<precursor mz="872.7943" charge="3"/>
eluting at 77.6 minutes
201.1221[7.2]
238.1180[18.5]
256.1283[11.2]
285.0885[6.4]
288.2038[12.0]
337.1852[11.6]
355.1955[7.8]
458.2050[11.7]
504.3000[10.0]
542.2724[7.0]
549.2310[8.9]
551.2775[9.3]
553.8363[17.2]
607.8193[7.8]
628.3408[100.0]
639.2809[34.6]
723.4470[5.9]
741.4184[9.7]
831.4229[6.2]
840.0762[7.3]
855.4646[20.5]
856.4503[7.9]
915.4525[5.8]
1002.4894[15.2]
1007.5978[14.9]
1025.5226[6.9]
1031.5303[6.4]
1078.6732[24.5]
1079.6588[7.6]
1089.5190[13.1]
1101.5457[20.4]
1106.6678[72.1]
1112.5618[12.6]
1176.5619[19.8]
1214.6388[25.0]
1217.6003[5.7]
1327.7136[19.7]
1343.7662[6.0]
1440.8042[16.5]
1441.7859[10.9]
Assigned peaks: 288.2038 y2 +LR; 628.3408 y6; 741.4184 y7 +L; 855.4646 y8 +N; 1089.5190 y10 +SM(+15.99); 1176.5619 y11 +S; 915.4525 b8; 1002.4894 b9 +S; 1101.5457 b10 +V; 551.2775 b10++; 1214.6388 b11 +L; 607.8193 b11++; 1327.7136 b12 +L; 1440.8042 b13 +L; 1112.5618 y11-CH4SO; 542.2724 b10-H2O++; 201.1221 a2
Call: VETNSRLDSVLLLSSM(+15.99)NLPGGELR (highly likely)
Modified residues: oxidation on M16
Chemical formula: C110H190N32O39S
Calculated mass: 2615.3589 Da
Error: +0.8 ppm
Backbone bonds with an ion: 11 of 23
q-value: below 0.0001
Protein match: Exosome complex component RRP4 (EXOSC2, Q13868)
Location: 98-121
Measured neutral mass: 2615.361 Da

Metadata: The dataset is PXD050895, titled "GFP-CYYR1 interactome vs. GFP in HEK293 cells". The sample derives from Homo sapiens. Sample conditions: strain: HEK293; material: cell lysate; extract: GFP-Trap affinity pull-down. Enzyme used for proteolysis: trypsin. Fragmentation by HCD; spectra measured on Q Exactive HF-X.